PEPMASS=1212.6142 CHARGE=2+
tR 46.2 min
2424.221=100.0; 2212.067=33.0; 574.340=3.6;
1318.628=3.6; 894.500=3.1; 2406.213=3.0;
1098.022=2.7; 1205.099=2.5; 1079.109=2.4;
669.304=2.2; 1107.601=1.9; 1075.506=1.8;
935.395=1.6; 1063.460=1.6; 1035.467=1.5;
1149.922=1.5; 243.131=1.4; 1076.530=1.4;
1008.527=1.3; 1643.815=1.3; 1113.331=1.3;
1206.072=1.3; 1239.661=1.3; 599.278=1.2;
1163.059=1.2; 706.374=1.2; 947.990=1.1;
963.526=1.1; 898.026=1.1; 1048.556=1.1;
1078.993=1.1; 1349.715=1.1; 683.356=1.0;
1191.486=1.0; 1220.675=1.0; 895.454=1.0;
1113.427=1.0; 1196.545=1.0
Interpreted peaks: 574.340 [y5]; 1075.506 [y10]; 1643.815 [y15]; 2212.067 [y20]; 894.500 [b8]; 1008.527 [b9 +N]; 1107.601 [b10 +V]; 1220.675 [b11 +L]; 1349.715 [b12 +E]; 1098.022 [y20-NH3²⁺]; 2424.221 [parent]
Possible identities:
#1 LVPENEVLNVLEGEDAETNALR, 90%
Chemical formula: C103H170N28O39 | Calculated mass: 2423.2180 Da | Mass error: -1.7 ppm | Explained intensity: 79% | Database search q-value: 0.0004 | Taxon: Escherichia coli | Measured neutral mass: 2423.214 Da | Peptide ends: one end was not made by the enzyme

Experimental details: Species in the dataset: Saccharomyces cerevisiae and Escherichia coli str. K-12 substr. W3110. Experimental condition: extract: newly synthesised protein eluate (amino acid-blocked streptavidin beads). Cleaved with trypsin. Acquisition was done on Bruker Daltonics timsTOF series.